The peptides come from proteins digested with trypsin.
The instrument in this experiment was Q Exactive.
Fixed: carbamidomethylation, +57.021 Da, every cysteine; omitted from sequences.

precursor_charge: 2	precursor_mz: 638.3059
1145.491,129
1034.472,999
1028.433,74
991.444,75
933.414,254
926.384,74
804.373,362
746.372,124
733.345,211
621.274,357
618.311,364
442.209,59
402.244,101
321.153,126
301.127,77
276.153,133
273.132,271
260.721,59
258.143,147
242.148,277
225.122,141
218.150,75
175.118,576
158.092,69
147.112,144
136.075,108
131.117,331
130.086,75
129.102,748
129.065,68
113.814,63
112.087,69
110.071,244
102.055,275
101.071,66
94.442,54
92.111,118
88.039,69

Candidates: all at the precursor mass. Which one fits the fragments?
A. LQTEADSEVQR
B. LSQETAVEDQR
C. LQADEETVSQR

Choice A, LQTEADSEVQR. Per candidate, the matched b and y ions number 8 for A, 1 for B and 3 for C.

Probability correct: 0.90
Fragment annotation: 1034.472 y9; 175.118 y1; 618.311 y5; 804.373 y7; 242.148 b2; 102.055 imm(E); 933.414 y8; 733.345 y6; 225.122 b2-NH3; 1145.491 y10-NH3; 402.244 y3; 158.092 y1-NH3; 112.087 imm(R-NH3); 88.039 imm(D); 101.071 imm(Q)